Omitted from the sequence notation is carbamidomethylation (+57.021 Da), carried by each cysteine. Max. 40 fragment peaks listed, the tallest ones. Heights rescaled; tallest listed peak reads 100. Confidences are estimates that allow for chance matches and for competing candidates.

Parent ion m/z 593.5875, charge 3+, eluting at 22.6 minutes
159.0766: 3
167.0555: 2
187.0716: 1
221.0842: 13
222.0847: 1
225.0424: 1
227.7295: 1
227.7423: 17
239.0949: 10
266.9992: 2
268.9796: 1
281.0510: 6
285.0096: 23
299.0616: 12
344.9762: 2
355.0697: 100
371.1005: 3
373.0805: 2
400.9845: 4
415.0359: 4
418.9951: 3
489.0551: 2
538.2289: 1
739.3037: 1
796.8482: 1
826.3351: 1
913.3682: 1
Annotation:
538.2289,y5
739.3037,y7
826.3351,y8
913.3682,y9
796.8482,y16²⁺
187.0716,b2
159.0766,a2
Rank 1: DAYGTASLSSSSNSGSCK
Probability correct: 90%
Formula: C69H111N21O32S
Theoretical neutral mass: 1777.7425 Da
Mass error: -1.0 ppm
Matched intensity: 4%
Backbone bonds with an ion: 5 of 17
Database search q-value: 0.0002
Observed mass: 1777.741 Da
Order not fixed by the main ion series: D1-A2, Y3-S9, S12-N13, S14-K18

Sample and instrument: Proteolytic enzyme: trypsin. Note that fragmentation was by HCD.